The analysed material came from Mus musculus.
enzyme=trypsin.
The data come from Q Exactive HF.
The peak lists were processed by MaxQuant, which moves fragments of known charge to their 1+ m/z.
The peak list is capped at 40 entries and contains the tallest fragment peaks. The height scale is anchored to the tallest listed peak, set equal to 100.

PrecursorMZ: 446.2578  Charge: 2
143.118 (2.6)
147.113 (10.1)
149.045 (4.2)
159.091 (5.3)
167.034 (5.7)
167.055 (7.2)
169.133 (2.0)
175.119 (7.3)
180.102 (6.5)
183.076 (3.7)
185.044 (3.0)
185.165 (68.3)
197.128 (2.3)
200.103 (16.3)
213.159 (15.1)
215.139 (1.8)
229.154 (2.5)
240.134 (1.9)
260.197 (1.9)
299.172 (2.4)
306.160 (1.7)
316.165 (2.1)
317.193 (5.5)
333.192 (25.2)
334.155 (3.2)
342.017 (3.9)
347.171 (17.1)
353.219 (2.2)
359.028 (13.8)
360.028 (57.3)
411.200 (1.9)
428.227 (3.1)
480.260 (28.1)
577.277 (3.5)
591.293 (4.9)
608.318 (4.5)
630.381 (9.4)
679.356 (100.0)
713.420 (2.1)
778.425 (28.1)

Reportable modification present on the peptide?
No, nothing to report.

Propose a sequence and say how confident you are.
LVAQFWK
P(correct): 99%

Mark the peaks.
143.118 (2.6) [none]
147.113 (10.1) [y1]
149.045 (4.2) [none]
159.091 (5.3) [immonium W]
167.034 (5.7) [none]
167.055 (7.2) [none]
169.133 (2.0) [none]
175.119 (7.3) [none]
180.102 (6.5) [none]
183.076 (3.7) [none]
185.044 (3.0) [none]
185.165 (68.3) [a2]
197.128 (2.3) [none]
200.103 (16.3) [int AQ]
213.159 (15.1) [b2]
215.139 (1.8) [none]
229.154 (2.5) [none]
240.134 (1.9) [none]
260.197 (1.9) [none]
299.172 (2.4) [int VAQ]
306.160 (1.7) [int FW-CO]
316.165 (2.1) [y2-NH3]
317.193 (5.5) [none]
333.192 (25.2) [y2]
334.155 (3.2) [int FW]
342.017 (3.9) [none]
347.171 (17.1) [int AQF]
353.219 (2.2) [none]
359.028 (13.8) [none]
360.028 (57.3) [none]
411.200 (1.9) [none]
428.227 (3.1) [none]
480.260 (28.1) [y3]
577.277 (3.5) [none]
591.293 (4.9) [y4-NH3]
608.318 (4.5) [y4]
630.381 (9.4) [none]
679.356 (100.0) [y5]
713.420 (2.1) [none]
778.425 (28.1) [y6]

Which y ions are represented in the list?
y1, y2, y3, y4, y5 and y6.

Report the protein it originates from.
DNA-directed RNA polymerase I subunit RPA1 (Polr1a, O35134), residues 191 to 197 (other genes whose proteins hold it: 1).

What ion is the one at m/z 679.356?
The signal at m/z 679.356 corresponds to y5, namely the last 5 residues (AQFWK), charge 1+.